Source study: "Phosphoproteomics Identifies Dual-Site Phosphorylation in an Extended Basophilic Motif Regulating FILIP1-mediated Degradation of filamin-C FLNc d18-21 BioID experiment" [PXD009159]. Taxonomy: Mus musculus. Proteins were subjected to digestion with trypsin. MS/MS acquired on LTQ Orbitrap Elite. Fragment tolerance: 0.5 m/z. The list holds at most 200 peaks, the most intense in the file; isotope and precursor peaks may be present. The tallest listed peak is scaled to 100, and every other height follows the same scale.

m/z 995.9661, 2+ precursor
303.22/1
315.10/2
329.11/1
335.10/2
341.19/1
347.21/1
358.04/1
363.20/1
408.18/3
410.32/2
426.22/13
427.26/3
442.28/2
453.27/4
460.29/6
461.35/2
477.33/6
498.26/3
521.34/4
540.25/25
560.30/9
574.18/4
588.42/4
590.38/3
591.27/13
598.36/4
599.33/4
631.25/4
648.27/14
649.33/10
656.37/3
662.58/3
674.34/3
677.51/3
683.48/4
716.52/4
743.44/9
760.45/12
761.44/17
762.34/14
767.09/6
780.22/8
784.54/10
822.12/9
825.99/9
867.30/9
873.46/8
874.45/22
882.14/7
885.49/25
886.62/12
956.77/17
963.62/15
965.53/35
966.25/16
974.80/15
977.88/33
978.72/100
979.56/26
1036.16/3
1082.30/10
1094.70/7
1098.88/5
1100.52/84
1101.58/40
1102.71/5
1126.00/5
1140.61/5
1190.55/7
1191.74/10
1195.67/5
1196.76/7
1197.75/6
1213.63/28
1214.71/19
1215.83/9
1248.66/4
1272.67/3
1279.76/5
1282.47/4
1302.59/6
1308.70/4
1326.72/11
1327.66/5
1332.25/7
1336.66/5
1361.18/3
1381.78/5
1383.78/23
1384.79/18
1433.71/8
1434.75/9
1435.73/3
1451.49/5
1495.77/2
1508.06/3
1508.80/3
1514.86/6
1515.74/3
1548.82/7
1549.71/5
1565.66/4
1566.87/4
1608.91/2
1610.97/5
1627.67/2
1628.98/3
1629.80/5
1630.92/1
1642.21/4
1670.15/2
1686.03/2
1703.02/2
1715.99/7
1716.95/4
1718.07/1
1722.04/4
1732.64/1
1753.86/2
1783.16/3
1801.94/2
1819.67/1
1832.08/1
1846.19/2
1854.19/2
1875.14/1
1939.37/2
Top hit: QFSNMGLLSQTEDNPSSK(+8) (confidence 99%)
Modifications: a heavy SILAC label on K18
Chemical formula: C76[13C]6H131N21[15N]2O32S
Calculated monoisotopic mass: 1989.9193 Da
Precursor error: -0.8 ppm
Fragment assignments:
426.22	y4
540.25	y5
784.54	y7
885.49	y8
1100.52	y10
1213.63	y11
1326.72	y12
1383.78	y13
1514.86	y14
1715.99	y16
363.20	b3
477.33	b4
978.72	b9
1336.66	b12
1565.66	b14
408.18	y4-H2O
1195.67	y11-H2O
460.29	b4-NH3
590.38	b5-H2O
591.27	b5-NH3
648.27	b6-NH3
760.45	b7-H2O
761.44	b7-NH3
873.46	b8-H2O
874.45	b8-NH3
1190.55	b11-NH3
1433.71	b13-H2O
1434.75	b13-NH3
427.26	y4 isotope
461.35	b4-NH3 isotope
886.62	y8 isotope
979.56	b9 isotope
1101.58	y10 isotope
1214.71	y11 isotope
1327.66	y12 isotope
1384.79	y13 isotope
1435.73	b13-NH3 isotope
1515.74	y14 isotope
1716.95	y16 isotope